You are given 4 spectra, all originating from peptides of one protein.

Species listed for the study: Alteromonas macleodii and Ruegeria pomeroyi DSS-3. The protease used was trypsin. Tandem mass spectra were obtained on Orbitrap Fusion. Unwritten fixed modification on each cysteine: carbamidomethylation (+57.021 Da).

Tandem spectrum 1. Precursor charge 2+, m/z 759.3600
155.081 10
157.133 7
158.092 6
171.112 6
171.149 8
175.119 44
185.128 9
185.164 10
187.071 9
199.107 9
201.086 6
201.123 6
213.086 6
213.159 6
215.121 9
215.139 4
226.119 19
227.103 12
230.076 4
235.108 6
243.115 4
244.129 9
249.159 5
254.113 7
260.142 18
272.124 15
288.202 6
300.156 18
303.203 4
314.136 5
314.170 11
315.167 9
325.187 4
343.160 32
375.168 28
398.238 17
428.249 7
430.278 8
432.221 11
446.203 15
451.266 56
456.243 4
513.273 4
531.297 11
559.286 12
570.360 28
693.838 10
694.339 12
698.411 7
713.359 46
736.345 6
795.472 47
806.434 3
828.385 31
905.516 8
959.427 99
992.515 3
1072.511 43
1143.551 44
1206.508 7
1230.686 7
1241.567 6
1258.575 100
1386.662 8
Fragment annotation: 175.119 is y1, 288.202 is y2, 451.266 is y3, 713.359 is y5, 828.385 is y6, 959.427 is y7, 1072.511 is y8, 1143.551 is y9, 1258.575 is y10, 1386.662 is y11, 693.838 is y11²⁺, 260.142 is b2, 375.168 is b3, 446.203 is b4, 559.286 is b5, 158.092 is y1-NH3, 243.115 is b2-NH3, 531.297 is a5, 157.133 is int. AI-CO, 185.128 is int. AI, 187.071 is int. DA, 244.129 is int. KD, 300.156 is int. DAI, 315.167 is int. KDA, 428.249 is int. KDAI, 694.339 is y11²⁺+i
Putative peptide: MKDAIMDFDYLR, 0.99
Likely also present: VVDVQALAGDSVDNVPGAPGIGVK, 3+, precursor 759.74. Ions: 303.203 is y3, 314.170 is b3, 570.360 is y6, 795.472 is y9

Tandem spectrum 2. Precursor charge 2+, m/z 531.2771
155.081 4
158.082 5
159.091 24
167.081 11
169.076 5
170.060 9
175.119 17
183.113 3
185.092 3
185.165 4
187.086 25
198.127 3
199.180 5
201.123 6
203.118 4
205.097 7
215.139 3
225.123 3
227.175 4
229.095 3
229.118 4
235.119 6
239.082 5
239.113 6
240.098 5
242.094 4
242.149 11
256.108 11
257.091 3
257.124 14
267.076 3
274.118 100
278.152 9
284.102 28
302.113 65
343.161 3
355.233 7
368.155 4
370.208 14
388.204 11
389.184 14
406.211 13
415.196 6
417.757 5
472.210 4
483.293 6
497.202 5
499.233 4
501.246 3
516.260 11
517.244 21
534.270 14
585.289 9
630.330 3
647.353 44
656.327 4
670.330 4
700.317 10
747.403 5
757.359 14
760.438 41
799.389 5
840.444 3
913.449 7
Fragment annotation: 278.152 is y2, 406.211 is y3, 534.270 is y4, 647.353 is y5, 760.438 is y6, 302.113 is b2, 415.196 is b3, 388.204 is y3-H2O, 389.184 is y3-NH3, 516.260 is y4-H2O, 517.244 is y4-NH3, 630.330 is y5-NH3, 284.102 is b2-H2O, 274.118 is a2, 199.180 is int. II-CO, 227.175 is int. II, 242.149 is int. IQ, 257.124 is int. QQ, 355.233 is int. IIQ, 370.208 is int. IQQ, 483.293 is int. IIQQ, 501.246 is int. IQQM, 159.091 is immonium W
Putative peptide: DWIIQQMK, 0.99

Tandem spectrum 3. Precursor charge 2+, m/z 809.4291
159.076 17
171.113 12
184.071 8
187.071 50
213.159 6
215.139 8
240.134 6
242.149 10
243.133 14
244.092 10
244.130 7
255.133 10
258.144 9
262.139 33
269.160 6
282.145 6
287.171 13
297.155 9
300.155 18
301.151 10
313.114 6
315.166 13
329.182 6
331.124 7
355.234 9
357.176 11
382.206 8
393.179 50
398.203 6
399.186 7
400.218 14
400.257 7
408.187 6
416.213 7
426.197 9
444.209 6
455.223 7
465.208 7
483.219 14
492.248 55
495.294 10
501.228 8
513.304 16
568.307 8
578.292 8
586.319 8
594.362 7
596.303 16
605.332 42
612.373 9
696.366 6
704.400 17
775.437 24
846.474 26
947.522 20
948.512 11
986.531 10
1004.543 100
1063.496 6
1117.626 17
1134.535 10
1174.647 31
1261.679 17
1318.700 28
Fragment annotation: 262.139 is y2, 393.179 is y3, 492.248 is y4, 605.332 is y5, 704.400 is y6, 775.437 is y7, 846.474 is y8, 947.522 is y9, 1004.543 is y10, 1117.626 is y11, 1174.647 is y12, 1261.679 is y13, 1318.700 is y14, 187.071 is b2, 300.155 is b3, 357.176 is b4, 444.209 is b5, 501.228 is b6, 244.130 is y2-H2O, 986.531 is y10-H2O, 282.145 is b3-H2O, 426.197 is b5-H2O, 483.219 is b6-H2O, 596.303 is b7-H2O, 159.076 is a2, 329.182 is a4, 416.213 is a5, 171.113 is int. LG, 213.159 is int. VI, 215.139 is int. EL-CO, 240.134 is int. LGS-H2O, 242.149 is int. AAV, 243.133 is int. EL, 258.144 is int. LGS, 301.151 is int. GTAA, 315.166 is int. LGSG, 355.234 is int. AAVI
Putative peptide: GELGSGLGTAAVIVMDK, 0.99

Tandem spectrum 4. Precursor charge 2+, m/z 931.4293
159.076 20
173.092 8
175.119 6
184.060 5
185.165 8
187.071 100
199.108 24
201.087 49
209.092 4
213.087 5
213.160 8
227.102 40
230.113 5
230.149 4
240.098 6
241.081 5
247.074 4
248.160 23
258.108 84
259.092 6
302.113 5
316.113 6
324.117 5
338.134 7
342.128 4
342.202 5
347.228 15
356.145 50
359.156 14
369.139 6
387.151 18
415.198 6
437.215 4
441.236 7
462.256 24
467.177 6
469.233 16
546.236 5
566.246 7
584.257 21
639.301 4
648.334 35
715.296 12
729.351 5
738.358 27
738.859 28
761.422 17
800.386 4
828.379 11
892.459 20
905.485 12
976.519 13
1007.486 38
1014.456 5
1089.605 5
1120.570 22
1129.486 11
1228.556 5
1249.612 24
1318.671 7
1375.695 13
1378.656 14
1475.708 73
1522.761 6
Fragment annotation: 248.160 is y2, 347.228 is y3, 462.256 is y4, 648.334 is y5, 761.422 is y6, 892.459 is y7, 1007.486 is y8, 1120.570 is y9, 1249.612 is y10, 1378.656 is y11, 1475.708 is y12, 738.358 is y12²⁺, 187.071 is b2, 258.108 is b3, 387.151 is b4, 230.149 is y2-H2O, 729.351 is y12-H2O²⁺, 240.098 is b3-H2O, 369.139 is b4-H2O, 159.076 is a2, 230.113 is a3, 359.156 is a4, 173.092 is int. EA-CO, 199.108 is int. EP-CO, 201.087 is int. EA, 209.092 is int. EP-H2O, 227.102 is int. EP, 241.081 is int. EE-H2O, 247.074 is int. DM, 259.092 is int. EE, 302.113 is int. WD, 338.134 is int. EPE-H2O, 356.145 is int. EPE, 415.198 is int. LWD, 469.233 is int. PEEI, 546.236 is int. DMLW, 584.257 is int. PEEID, 715.296 is int. PEEIDM, 738.859 is y12²⁺+i
Putative peptide: GEAEPEEIDMLWDVTK, 0.99

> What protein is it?
NADH-quinone oxidoreductase subunit F (nuoF, Q5LPS2, Ruegeria pomeroyi).

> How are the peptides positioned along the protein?
DWIIQQMK (41-48), MKDAIMDFDYLR (299-310), GELGSGLGTAAVIVMDK (311-327), GEAEPEEIDMLWDVTK (370-385).

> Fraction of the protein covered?
53 of its 432 residues (12%).